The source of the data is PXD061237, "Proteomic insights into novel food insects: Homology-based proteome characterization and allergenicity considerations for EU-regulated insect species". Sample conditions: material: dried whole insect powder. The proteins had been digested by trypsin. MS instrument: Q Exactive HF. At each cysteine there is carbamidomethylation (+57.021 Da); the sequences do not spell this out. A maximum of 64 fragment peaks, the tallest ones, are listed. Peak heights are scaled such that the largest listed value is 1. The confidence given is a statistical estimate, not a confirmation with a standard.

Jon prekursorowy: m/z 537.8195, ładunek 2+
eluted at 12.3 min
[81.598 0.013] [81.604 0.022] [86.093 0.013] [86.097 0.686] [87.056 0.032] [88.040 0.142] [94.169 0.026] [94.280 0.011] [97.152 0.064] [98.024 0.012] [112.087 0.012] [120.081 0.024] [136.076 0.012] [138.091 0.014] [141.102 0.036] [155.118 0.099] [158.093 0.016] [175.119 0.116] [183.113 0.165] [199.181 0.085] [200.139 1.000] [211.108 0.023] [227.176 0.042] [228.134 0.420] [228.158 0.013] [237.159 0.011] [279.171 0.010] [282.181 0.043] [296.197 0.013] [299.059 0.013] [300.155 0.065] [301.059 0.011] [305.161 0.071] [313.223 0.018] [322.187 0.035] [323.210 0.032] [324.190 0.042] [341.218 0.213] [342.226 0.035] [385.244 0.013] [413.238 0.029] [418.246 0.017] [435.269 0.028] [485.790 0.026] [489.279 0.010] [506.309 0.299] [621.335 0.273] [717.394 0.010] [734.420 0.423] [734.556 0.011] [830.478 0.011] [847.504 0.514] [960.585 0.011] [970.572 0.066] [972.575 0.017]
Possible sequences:
* NLLLDALFR - very high
Chemical formula: C50H83N13O13
Theoretical neutral mass: 1073.6233 Da
Share of listed intensity explained: 86%
Source protein: Apolipophorins (Q9U943)
Residues whose order the peaks leave open: none
Ions assigned: y1 175.119, y2 322.187, y3 435.269, y4 506.309, y5 621.335, y6 734.420, y7 847.504, y8 960.585, b2 228.134, b3 341.218, y1-17 158.093, y2-17 305.161, y3-17 418.246, y4-17 489.279, y6-17 717.394, y7-17 830.478, b2-17 211.108, b3-18 323.210, b3-17 324.190, a1 87.056, a2 200.139, a3 313.223, int LL-28 199.181, int LL 227.176, int LDA 300.155, int LLDA 413.238, Imm-L/I 86.097, Imm-D 88.040, Imm-R-17 112.087, Imm-F 120.081